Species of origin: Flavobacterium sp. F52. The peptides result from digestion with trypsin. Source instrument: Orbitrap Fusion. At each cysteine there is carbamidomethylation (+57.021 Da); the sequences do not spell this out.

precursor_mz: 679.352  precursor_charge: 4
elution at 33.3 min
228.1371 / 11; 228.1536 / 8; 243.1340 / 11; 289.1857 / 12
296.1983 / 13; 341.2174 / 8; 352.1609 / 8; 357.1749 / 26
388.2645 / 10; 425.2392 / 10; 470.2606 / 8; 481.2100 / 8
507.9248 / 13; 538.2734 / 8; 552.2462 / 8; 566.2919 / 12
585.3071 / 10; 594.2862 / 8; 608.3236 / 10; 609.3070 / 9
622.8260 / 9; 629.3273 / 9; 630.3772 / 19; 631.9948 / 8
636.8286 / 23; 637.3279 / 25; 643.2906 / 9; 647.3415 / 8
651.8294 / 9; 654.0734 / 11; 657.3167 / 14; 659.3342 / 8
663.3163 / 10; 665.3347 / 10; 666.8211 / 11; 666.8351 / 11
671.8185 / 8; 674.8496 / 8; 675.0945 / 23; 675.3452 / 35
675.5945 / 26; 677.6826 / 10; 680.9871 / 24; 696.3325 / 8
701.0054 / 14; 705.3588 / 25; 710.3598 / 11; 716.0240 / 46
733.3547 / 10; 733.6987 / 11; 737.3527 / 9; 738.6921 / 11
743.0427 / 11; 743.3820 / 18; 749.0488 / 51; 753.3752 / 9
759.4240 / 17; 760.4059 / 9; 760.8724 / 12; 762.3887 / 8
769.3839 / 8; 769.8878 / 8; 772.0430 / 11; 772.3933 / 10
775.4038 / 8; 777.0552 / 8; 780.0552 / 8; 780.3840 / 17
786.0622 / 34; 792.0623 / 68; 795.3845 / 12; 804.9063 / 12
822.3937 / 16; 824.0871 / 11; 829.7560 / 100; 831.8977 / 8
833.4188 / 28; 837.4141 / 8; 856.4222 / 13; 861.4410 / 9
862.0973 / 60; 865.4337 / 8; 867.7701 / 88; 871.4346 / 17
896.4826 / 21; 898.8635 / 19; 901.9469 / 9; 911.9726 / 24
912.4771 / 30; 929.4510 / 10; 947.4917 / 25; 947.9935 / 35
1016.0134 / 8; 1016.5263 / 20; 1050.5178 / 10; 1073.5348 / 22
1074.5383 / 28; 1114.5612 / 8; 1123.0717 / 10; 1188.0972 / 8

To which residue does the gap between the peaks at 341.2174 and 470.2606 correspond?
The separation is 129.0432, consistent with glutamate (E) at residue mass 129.0426.

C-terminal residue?
That is lysine (K).

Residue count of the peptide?
It has 24 residues.

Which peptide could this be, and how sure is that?
1. INIEVN[Deamidated]HATLAQHTFQHELEVAAK, high, 95%

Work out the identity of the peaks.
829.7560 (y22^3), 867.7701 (y23^3), 792.0623 (y21^3), 749.0488 (y20^3), 716.0240 (y19^3), 675.3452 (precursor-NH3^4 13C), 947.9935 (y17^2 13C), 912.4771 (y16^2 13C), 675.5945 (precursor-NH3^4 13C2), 357.1749 (NIE internal), 705.3588 (y12^2), 947.4917 (y17^2), 637.3279 (y11^2 13C), 911.9726 (y16^2), 636.8286 (y11^2), 675.0945 (precursor-NH3^4), 1073.5348 (y19^2), 896.4826 (y8), 630.3772 (y6), 759.4240 (y7), 289.1857 (y3), 760.8724 (y13-NH3^2), 804.9063 (y14^2), 243.1340 (IE internal), 608.3236 (y16^3), 772.3933 (b14^2), 1123.0717 (y20^2), 677.6826 (y18^3), 861.4410 (y15^2), 769.8878 (y13^2 13C), 352.1609 (VN[Deamidated]H internal), 1016.0134 (y18^2), 341.2174 (b3), 1114.5612 (y20-NH3^2), 837.4141 (b15-NH3^2), 674.8496 (precursor-H2O^4), 769.3839 (y13^2), 631.9948 (y17^3), 470.2606 (b4)

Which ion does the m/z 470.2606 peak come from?
The ion at m/z 470.2606 is b4, corresponding to the first 4 residues (INIE), charge 1+.

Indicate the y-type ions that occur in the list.
y3, y6, y7, y8, y11, y12, y13, y14, y15, y16, y17, y18, y19, y20, y21, y22 and y23.

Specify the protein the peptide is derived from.
Xylose isomerase (xylA, A0A444VT62, Flavobacterium anhuiense), residues 270 to 293.